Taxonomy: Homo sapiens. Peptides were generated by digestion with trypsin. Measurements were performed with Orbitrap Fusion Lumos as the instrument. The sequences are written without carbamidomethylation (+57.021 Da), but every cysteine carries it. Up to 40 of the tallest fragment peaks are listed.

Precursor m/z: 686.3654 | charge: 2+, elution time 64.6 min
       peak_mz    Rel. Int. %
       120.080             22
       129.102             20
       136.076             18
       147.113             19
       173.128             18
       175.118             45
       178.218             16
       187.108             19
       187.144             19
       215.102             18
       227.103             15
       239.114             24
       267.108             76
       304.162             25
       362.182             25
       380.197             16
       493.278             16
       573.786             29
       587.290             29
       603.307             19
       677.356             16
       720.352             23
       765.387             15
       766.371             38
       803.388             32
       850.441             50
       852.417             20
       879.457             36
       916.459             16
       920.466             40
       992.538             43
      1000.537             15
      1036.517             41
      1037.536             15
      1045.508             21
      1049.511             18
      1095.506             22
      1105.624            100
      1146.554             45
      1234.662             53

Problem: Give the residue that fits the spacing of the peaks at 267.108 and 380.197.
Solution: That is a gap of 113.089, so it matches leucine or isoleucine (L/I) (residue mass 113.084).

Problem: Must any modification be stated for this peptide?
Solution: None to report.

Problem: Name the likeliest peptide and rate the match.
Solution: HELLIYEEVAR, probability 0.99

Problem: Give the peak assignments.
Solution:
1105.624  y9
267.108  b2
1234.662  y10
175.118  y1
992.538  y8
766.371  y6
879.457  y7
362.182  b3-H2O
239.114  a2
603.307  y5
136.076  Imm-Y
677.356  precursor-H2O^2
380.197  b3
493.278  b4

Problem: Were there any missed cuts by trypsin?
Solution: None were missed.

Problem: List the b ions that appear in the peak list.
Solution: b2, b3 and b4.